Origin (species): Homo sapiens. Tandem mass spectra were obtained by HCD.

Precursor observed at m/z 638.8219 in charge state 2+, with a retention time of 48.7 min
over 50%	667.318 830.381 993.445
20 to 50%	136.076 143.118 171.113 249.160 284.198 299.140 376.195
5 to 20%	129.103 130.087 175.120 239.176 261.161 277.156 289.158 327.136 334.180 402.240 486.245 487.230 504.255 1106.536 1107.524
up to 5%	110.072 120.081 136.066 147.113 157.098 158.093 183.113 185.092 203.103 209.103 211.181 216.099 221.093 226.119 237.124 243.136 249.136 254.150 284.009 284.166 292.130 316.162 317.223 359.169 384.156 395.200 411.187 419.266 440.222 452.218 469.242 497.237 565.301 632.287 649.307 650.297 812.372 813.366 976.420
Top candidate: GILYYYQSGGR (firm)
Mods: none
Chemical formula: C59H85N15O17
Precursor mass error: +3.5 ppm
Explained intensity: 79%
Backbone bonds with an ion: 7 of 10
Source protein: Potassium voltage-gated channel subfamily A member 5 (KCNA5, P22460)
Residues: 174-184
Order not fixed by the main ion series: G1-I2, S8-G10
Peak labels: y7 830.381, y6 667.318, y8 993.445, a2 143.118, imm. Y 136.076, b2 171.113, b3 284.198, int LY-28 249.160, y4 376.195, int YY-28 299.140, y5 504.255, y9 1106.536, int LY 277.156, int YY 327.136, y1 175.120, y5-17 487.230, y5-18 486.245, y4-17 359.169, int YQ 292.130, y1-17 158.093, y8-17 976.420, y6-17 650.297, int QS 216.099, y6-18 649.307, int LYY 440.222, y7-18 812.372